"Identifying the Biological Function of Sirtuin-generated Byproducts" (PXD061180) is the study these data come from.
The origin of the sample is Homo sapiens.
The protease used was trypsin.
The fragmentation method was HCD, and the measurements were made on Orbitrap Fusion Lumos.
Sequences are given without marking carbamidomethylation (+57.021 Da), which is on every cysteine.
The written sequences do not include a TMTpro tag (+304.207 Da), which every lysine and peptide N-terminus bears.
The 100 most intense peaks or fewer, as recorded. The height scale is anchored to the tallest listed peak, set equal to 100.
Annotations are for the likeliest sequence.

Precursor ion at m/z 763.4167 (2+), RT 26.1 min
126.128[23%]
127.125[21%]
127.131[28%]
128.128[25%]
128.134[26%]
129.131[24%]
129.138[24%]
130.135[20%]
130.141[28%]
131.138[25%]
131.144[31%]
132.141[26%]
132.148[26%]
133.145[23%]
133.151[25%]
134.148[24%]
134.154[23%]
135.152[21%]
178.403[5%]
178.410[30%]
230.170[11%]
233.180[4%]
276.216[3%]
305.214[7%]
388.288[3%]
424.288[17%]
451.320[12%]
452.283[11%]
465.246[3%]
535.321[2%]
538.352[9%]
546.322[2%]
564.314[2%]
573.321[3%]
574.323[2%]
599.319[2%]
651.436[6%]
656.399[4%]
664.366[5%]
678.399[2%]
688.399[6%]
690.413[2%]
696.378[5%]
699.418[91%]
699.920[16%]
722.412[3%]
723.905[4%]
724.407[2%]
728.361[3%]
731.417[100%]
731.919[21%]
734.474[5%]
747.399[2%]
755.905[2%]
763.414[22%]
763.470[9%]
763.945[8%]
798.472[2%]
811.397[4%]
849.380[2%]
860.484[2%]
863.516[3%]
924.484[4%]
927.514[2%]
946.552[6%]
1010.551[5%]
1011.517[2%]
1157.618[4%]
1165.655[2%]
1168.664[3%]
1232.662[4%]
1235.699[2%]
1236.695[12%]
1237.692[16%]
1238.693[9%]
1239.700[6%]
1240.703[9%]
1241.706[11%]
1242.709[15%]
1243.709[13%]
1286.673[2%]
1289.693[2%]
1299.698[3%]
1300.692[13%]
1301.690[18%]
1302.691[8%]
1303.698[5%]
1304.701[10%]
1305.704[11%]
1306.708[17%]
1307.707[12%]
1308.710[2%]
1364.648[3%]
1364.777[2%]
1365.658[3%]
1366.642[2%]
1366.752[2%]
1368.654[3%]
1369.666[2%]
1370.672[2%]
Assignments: y1 = 451.320, y2 = 538.352, y3 = 651.436, y4 = 798.472, y5 = 927.514, b1 = 452.283, b2 = 599.319, b3 = 728.361, y4-64 = 734.474, y5-64 = 863.516, y6-64 = 1010.551, b2-64 = 535.321, b3-64 = 664.366, b4-64 = 811.397, b5-64 = 924.484, b6-64 = 1011.517, a1 = 424.288, p-64(2+) = 731.417, p(2+) = 763.414, intact tag = 305.214, tag reporter = 126.128, tag reporter = 127.125, tag reporter = 127.131, tag reporter = 128.128, tag reporter = 128.134, tag reporter = 129.131, tag reporter = 129.138, tag reporter = 130.135, tag reporter = 130.141, tag reporter = 131.138, tag reporter = 131.144, tag reporter = 132.141, tag reporter = 132.148, tag reporter = 133.145, tag reporter = 133.151, tag reporter = 134.148, tag reporter = 134.154, tag reporter = 135.152, p-64(2+) iso1 = 731.919
Interpretation: FM[Oxidation]EM[Oxidation]LSK, probability 90%
Modifications: oxidation on M2 and oxidation on M4
Chemical formula: C55[13C]14H114N10[15N]4O19S2
Precursor error: +0.7 ppm
Explained intensity: 60%
Bond coverage: 6 of 6
Protein match: AP-1 complex subunit beta-1 (AP1B1, Q10567)